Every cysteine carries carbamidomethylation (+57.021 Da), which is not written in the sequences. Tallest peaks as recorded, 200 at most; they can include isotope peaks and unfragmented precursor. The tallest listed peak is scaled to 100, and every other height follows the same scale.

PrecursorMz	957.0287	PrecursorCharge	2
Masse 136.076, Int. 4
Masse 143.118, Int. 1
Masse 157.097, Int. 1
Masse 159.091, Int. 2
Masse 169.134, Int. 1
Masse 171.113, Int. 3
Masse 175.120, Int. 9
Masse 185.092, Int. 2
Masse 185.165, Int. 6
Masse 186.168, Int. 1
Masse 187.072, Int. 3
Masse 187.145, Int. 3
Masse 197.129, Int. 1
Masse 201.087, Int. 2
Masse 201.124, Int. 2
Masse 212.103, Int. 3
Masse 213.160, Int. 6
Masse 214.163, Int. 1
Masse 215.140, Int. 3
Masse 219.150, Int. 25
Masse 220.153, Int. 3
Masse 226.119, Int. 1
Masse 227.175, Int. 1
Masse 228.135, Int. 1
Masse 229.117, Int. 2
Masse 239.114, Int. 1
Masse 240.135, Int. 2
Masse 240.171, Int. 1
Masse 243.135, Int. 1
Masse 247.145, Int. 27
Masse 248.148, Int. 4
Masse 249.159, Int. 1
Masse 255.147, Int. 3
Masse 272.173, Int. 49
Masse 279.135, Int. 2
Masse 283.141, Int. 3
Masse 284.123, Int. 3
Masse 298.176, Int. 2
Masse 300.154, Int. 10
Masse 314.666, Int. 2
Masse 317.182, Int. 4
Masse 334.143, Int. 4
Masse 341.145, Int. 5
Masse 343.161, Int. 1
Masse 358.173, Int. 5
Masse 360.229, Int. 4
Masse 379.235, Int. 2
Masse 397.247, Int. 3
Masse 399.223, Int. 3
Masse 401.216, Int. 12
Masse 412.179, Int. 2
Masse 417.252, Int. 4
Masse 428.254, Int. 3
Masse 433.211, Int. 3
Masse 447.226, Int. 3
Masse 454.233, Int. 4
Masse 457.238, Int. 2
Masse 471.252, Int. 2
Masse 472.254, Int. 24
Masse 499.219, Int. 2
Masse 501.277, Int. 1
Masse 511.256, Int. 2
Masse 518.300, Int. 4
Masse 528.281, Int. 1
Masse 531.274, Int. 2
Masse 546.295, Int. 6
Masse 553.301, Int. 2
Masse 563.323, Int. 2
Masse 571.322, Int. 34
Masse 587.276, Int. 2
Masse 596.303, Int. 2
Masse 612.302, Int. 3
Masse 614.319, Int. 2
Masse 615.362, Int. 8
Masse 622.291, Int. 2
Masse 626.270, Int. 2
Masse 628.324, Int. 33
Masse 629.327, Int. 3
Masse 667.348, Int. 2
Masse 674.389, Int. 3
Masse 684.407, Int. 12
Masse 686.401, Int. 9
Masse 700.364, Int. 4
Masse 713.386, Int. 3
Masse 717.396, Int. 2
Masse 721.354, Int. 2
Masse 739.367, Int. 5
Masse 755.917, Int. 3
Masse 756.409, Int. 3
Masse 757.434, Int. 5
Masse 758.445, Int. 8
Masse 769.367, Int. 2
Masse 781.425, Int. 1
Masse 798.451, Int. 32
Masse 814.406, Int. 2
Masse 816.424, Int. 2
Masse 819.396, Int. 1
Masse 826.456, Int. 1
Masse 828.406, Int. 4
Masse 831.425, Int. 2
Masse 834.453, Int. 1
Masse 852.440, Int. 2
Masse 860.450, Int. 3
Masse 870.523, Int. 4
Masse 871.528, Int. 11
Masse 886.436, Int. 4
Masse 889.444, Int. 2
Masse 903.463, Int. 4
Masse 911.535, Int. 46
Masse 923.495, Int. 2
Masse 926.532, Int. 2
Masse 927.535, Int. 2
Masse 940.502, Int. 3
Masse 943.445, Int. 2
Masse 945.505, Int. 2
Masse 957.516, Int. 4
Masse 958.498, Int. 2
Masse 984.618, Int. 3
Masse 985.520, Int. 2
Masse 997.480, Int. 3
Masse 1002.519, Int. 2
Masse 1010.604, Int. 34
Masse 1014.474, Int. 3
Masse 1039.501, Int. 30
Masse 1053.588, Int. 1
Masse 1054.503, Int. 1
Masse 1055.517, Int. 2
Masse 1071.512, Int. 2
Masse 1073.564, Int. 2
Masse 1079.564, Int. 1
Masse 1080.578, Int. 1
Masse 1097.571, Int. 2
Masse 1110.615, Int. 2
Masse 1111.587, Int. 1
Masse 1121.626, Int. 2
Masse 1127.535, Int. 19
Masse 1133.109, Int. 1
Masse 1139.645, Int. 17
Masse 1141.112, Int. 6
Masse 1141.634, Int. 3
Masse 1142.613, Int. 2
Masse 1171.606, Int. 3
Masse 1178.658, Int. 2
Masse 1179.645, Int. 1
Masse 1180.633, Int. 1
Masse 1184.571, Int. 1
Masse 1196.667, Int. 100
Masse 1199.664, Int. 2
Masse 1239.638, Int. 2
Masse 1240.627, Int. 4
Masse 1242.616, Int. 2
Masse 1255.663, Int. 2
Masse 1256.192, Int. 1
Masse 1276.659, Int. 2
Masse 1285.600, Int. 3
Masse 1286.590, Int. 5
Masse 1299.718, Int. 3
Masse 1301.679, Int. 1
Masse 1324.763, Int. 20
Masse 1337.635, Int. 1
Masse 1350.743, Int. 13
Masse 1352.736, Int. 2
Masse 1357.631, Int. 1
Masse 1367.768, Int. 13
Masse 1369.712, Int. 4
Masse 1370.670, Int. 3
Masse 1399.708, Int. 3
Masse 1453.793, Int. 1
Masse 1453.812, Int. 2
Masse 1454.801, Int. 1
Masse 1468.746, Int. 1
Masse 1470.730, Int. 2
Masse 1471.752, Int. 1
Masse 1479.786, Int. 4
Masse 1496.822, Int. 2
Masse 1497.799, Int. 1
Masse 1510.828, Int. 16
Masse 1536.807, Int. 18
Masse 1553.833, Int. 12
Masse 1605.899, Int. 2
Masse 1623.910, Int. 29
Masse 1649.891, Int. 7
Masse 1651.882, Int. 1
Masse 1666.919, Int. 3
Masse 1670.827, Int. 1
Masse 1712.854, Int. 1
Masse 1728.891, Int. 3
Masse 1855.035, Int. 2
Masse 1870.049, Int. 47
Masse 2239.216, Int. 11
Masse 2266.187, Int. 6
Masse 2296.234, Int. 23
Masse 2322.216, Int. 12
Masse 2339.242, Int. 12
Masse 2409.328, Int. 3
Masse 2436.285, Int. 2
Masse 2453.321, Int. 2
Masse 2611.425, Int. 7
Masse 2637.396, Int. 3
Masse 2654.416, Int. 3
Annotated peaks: 175.120 = y1, 272.173 = y2, 401.216 = y3, 472.254 = y4, 571.322 = y5, 684.407 = y6, 798.451 = y7, 911.535 = y8, 1010.604 = y9, 1139.645 = y10, 1196.667 = y11, 1367.768 = y12, 1496.822 = y13, 1553.833 = y14, 1666.919 = y15, 247.145 = b2, 360.229 = b3, 417.252 = b4, 546.295 = b5, 717.396 = b6, 903.463 = b8, 255.147 = y2-17, 781.425 = y7-17, 1121.626 = y10-18, 1178.658 = y11-18, 1179.645 = y11-17, 1350.743 = y12-17, 1479.786 = y13-17, 1536.807 = y14-17, 1649.891 = y15-17, 528.281 = b5-18, 700.364 = b6-17, 756.409 = b7-18, 886.436 = b8-17, 219.150 = a2, 518.300 = a5, 143.118 = internal-LG-28, 171.113 = internal-LG, 185.165 = internal-VL-28, 187.072 = internal-GE, 201.087 = internal-AE, 201.124 = internal-EV-28, 213.160 = internal-VL, 228.135 = internal-LN, 229.117 = internal-EV, 300.154 = internal-LGE, 358.173 = internal-GEK[+43.0058], 399.223 = internal-VLGE, 457.238 = internal-K[+43.0058]GEV, 471.252 = internal-LGEK[+43.0058], 186.168 = internal-VL-28 13C, 214.163 = internal-VL 13C, 220.153 = a2 13C, 248.148 = b2 13C, 1180.633 = y11-17 13C
Proposed sequence: FVLGEK[+43.0058]GEVLNIVAEPR
Certainty: fairly high, 90%
Alternative assignments: -
Chemical formula: C86H141N23O26; Backbone bonds with an ion: 15 of 16; Protein: Exoribonuclease 2 (rnb, A0A7H8UG99); Order taken from the database: F1-V2

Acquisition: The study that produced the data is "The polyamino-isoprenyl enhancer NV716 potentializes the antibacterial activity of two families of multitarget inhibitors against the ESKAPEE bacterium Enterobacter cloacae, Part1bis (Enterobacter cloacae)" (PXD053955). The sample comes from Enterobacter cloacae. Experimental condition: strain: ATCC 23355; material: cell lysate; extract: streptavidin enrichment of click-labelled proteins. The digesting enzyme was trypsin. Mass spectrometer: Q Exactive Plus. Where isotope peaks gave a fragment's charge, it was converted to its singly charged m/z.